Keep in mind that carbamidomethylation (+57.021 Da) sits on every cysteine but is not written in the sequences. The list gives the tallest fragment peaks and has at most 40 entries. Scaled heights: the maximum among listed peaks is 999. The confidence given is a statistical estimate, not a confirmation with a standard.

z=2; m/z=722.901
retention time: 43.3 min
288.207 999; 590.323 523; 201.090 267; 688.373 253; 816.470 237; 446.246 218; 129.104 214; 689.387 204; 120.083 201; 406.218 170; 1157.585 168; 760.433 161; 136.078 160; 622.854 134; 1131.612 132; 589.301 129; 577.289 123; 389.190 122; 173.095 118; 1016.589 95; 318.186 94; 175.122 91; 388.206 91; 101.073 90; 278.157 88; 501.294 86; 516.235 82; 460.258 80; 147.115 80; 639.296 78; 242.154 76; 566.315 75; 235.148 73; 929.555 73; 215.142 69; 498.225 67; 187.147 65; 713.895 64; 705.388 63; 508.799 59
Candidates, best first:
#1 AEIDSLKVEGDLR (prob. 0.60)
#2 AEIDSIKVEGDLR (prob. 0.30)
The I/L forms fit the peaks equally well.
Matched peaks for the first candidate:
288.207 999 (y2); 590.323 523 (n/a); 201.090 267 (b2); 688.373 253 (y6); 816.470 237 (y7); 446.246 218 (n/a); 129.104 214 (n/a); 689.387 204 (n/a); 120.083 201 (n/a); 406.218 170 (n/a); 1157.585 168 (b11); 760.433 161 (n/a); 136.078 160 (n/a); 622.854 134 (y11^2); 1131.612 132 (y10); 589.301 129 (y5); 577.289 123 (n/a); 389.190 122 (n/a); 173.095 118 (a2); 1016.589 95 (y9); 318.186 94 (n/a); 175.122 91 (y1); 388.206 91 (n/a); 101.073 90 (n/a); 278.157 88 (n/a); 501.294 86 (n/a); 516.235 82 (b5); 460.258 80 (y4); 147.115 80 (n/a); 639.296 78 (n/a); 242.154 76 (n/a); 566.315 75 (y10^2); 235.148 73 (n/a); 929.555 73 (y8); 215.142 69 (n/a); 498.225 67 (b5-18); 187.147 65 (n/a); 713.895 64 (p-18^2); 705.388 63 (n/a); 508.799 59 (y9^2)

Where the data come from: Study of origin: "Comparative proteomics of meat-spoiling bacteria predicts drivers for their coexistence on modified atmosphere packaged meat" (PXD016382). Conditions of this sample: material: bacterial cells; medium: meat simulation medium; time: exponential growth phase. The protease here was trypsin. Fragment spectra were generated by HCD and measured on Q Exactive HF-X.